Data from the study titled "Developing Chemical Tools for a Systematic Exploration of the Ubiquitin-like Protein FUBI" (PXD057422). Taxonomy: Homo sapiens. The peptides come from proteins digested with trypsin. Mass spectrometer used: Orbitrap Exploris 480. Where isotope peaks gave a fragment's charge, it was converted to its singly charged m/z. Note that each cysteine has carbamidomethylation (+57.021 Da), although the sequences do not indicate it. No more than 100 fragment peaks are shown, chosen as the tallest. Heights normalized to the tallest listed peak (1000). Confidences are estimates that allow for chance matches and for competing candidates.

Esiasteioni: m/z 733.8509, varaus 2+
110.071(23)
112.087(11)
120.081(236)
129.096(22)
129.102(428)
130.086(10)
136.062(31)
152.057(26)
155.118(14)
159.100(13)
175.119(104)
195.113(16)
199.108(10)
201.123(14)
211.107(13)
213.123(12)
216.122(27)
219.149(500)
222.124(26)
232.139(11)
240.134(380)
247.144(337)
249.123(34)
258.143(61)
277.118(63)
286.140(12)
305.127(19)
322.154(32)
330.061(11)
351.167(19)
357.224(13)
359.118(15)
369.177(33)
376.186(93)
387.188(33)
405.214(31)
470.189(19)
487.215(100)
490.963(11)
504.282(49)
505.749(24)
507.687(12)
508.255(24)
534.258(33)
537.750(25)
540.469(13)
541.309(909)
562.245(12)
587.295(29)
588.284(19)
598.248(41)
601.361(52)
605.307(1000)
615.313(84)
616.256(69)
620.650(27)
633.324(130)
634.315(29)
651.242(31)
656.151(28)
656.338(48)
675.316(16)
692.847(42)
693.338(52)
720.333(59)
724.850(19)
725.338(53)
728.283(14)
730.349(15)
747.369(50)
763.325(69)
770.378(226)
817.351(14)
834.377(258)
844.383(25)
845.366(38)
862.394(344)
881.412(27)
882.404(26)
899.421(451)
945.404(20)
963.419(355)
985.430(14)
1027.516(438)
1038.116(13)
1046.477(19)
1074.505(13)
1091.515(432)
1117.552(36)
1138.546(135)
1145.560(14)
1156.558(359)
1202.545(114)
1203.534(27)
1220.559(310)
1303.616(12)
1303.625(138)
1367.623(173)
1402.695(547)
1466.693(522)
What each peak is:
175.119 → y1 +R
322.154 → y2 +M(ox)
508.255 → y4 +SV
605.307 → y5 +P
720.333 → y6 +D
834.377 → y7 +N
963.419 → y8 +E
1091.515 → y9 +K
1220.559 → y10 +E
1367.623 → y11 +F
247.144 → b2 +VF
376.186 → b3 +E
504.282 → b4 +K
633.324 → b5 +E
747.369 → b6 +N
862.394 → b7 +D
1046.477 → b9 +PS
305.127 → y2-17
357.224 → y3-64
541.309 → y5-64
587.295 → y5-18
588.284 → y5-17
656.338 → y6-64
770.378 → y7-64
817.351 → y7-17
899.421 → y8-64
945.404 → y8-18
1027.516 → y9-64
537.750 → y9-17^2
1156.558 → y10-64
1202.545 → y10-18
1203.534 → y10-17
1303.625 → y11-64
675.316 → y11-18^2
615.313 → b5-18
844.383 → b7-18
845.366 → b7-17
219.149 → a2
724.850 → parent-18^2
725.338 → parent-17^2
1466.693 → parent
240.134 → internal EK-18
249.123 → internal FE-28
258.143 → internal EK
277.118 → internal FE
359.118 → internal END
369.177 → internal EKE-18
387.188 → internal EKE
405.214 → internal FEK
487.215 → internal KEND
534.258 → internal FEKE
112.087 → imm. R-17
120.081 → imm. F
Assignment: VFEKENDPSVM(ox)R
Est. probability: 0.99
Mods: oxidation on M11 | Elemental formula: C62H99N17O22S | Precursor error: +0.1 ppm | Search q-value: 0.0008 | Source protein: Acetyl-CoA carboxylase 1 (ACACA, Q13085) | Protein positions: 744-755 | Taxon: Homo sapiens | Termini: one end was not made by the enzyme | Order not fixed by the main ion series: none